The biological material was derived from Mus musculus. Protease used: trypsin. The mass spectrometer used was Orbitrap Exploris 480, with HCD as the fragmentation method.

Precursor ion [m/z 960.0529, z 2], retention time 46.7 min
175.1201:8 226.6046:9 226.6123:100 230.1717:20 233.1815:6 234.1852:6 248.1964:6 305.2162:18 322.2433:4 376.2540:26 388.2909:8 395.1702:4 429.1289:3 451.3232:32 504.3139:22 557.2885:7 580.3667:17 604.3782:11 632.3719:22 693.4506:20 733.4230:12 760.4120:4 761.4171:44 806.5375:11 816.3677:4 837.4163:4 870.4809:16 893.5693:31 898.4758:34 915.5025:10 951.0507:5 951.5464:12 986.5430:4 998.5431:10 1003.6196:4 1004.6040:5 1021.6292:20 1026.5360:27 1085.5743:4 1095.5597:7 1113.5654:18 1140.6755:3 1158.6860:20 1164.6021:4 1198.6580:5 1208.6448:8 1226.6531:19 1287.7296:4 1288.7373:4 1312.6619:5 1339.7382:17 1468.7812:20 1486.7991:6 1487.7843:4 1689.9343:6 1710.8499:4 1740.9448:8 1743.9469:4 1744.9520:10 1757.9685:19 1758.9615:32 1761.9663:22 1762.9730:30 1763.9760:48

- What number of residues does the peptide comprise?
  11 residues long.

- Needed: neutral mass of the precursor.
  1918.091 Da. Working: subtract the proton mass 1.00728 from the m/z, then multiply by 2.

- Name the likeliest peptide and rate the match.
  - (+304.21)-AQQEHQSLLEK(+304.21) - 0.99

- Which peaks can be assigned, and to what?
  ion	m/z
b4	761.4171
b5	898.4758
y1	451.3232
y5	893.5693
b6	1026.5360
b1	376.2540
b3	632.3719
b2	504.3139
y7	1158.6860
b10	1468.7812
y6	1021.6292
y3	693.4506
b8	1226.6531
b7	1113.5654
intact tag	305.2162
b9	1339.7382
y2	580.3667
a5	870.4809
precursor-NH3²⁺	951.5464
a4	733.4230
y4	806.5375
a3	604.3782
a6	998.5431
b8-H2O	1208.6448
b7²⁺	557.2885
b7-H2O	1095.5597
a8	1198.6580
precursor-H2O²⁺	951.0507
y6-NH3	1004.6040
a7	1085.5743
y6-H2O	1003.6196
int QEH	395.1702
y8 M+1	1288.7373
y8	1287.7296
y7-H2O	1140.6755

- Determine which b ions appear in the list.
  b1, b2, b3, b4, b5, b6, b7, b8, b9 and b10.

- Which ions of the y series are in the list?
  y1, y2, y3, y4, y5, y6, y7 and y8.

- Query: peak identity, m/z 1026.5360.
  m/z 1026.5360 corresponds to b6, i.e. the first 6 residues (AQQEHQ), charge 1+.

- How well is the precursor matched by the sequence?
  By calculation the m/z is 960.0457, which means an error of +7.5 ppm.